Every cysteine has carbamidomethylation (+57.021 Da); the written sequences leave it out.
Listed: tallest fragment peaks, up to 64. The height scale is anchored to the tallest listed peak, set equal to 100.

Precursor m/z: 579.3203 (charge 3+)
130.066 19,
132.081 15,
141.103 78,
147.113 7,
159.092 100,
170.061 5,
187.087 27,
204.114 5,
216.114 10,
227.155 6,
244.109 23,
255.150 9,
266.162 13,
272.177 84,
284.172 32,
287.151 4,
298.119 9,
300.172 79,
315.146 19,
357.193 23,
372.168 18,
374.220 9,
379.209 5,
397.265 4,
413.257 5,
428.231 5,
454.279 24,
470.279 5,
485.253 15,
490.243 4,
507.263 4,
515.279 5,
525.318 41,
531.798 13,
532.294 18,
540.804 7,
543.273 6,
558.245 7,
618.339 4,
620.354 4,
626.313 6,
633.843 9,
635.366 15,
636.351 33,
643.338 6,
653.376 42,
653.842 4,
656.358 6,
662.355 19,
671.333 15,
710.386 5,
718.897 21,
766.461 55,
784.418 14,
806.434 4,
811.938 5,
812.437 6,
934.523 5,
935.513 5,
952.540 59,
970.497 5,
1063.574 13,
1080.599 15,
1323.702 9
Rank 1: IWLGWQWLQAGLHK
Certainty: 99%
Runners-up: none
Mods: none | Chemical formula: C86H122N22O17 | Theoretical neutral mass: 1734.9358 Da | Backbone bonds with an ion: 12 of 13 | Observed mass: 1734.939 Da | Residues the ladder does not order: G11-L12
Annotated peaks: 147.11 -> y(1); 284.17 -> y(2); 454.28 -> y(4); 525.32 -> y(5); 653.38 -> y(6); 766.46 -> y(7); 952.54 -> y(8); 1080.60 -> y(9); 540.80 -> y(9)++; 633.84 -> y(10)++; 1323.70 -> y(11); 662.36 -> y(11)++; 718.90 -> y(12)++; 811.94 -> y(13)++; 300.17 -> b(2); 413.26 -> b(3); 470.28 -> b(4); 656.36 -> b(5); 784.42 -> b(6); 970.50 -> b(7); 266.16 -> y(2)-H2O; 636.35 -> y(6)-NH3; 935.51 -> y(8)-NH3; 1063.57 -> y(9)-NH3; 532.29 -> y(9)-NH3++; 653.84 -> y(11)-NH3++; 710.39 -> y(12)-NH3++; 272.18 -> a(2); 216.11 -> int. GW-CO; 244.11 -> int. GW; 287.15 -> int. WQ-CO; 315.15 -> int. WQ; 357.19 -> int. WLG; 372.17 -> int. GWQ; 379.21 -> int. AGLH; 428.23 -> int. QWL; 485.25 -> int. LGWQ; 543.27 -> int. WLGW; 558.25 -> int. GWQW; 159.09 -> immonium W; 812.44 -> y(13)++ iso1

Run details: The sample analysed here came from Moorella thermoacetica ATCC 39073. Protease for the digest: trypsin. Measured on Orbitrap Fusion Lumos (HCD).